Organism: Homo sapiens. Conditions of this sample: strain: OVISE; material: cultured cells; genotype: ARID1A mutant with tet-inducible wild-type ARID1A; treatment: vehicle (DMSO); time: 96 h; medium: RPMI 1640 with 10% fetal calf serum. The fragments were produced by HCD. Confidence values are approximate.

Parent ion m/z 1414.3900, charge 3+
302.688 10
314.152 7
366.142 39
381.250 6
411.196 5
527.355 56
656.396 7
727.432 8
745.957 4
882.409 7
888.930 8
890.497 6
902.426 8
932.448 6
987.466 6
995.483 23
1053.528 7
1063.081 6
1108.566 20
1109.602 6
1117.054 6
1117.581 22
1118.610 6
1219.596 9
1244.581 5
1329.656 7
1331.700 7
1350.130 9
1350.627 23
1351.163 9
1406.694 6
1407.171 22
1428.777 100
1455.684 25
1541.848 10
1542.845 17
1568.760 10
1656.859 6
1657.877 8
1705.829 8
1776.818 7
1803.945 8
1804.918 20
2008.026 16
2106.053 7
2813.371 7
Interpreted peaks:
mz,ion
527.355,y5
656.396,y6
727.432,y7
890.497,y8
1331.700,y12
1428.777,y13
1541.848,y14
1656.859,y15
1803.945,y16
2008.026,y18
882.409,b9
995.483,b10
1108.566,b11
1455.684,b14
1568.760,b15
1705.829,b16
888.930,b17(2+)
932.448,b18(2+)
1117.054,b21(2+)
1350.130,b25(2+)
1406.694,b26(2+)
314.152,b3-H2O
987.466,b19-H2O(2+)
381.250,internal-PAVL
1350.627,b25(2+) M+1
1542.845,y14 M+1
Proposed peptide: MLSVAGADHIITMDLHASQIQGFFDIPVDNLYAEPAVLK picked at isotope +1
Certainty: 0.70
Alternatives: MLSVAGADHIITMDLHASQ[Deamidated]IQGFFDIPVDNLYAEPAVLK, probability 0.15; MLSVAGADHIITMDLHASQIQ[Deamidated]GFFDIPVDNLYAEPAVLK, probability 0.05
Protein: Ribose-phosphate pyrophosphokinase 1 (PRPS1, P60891) | Organism: Homo sapiens | Neutral mass: 4240.148 Da (M+1 peak)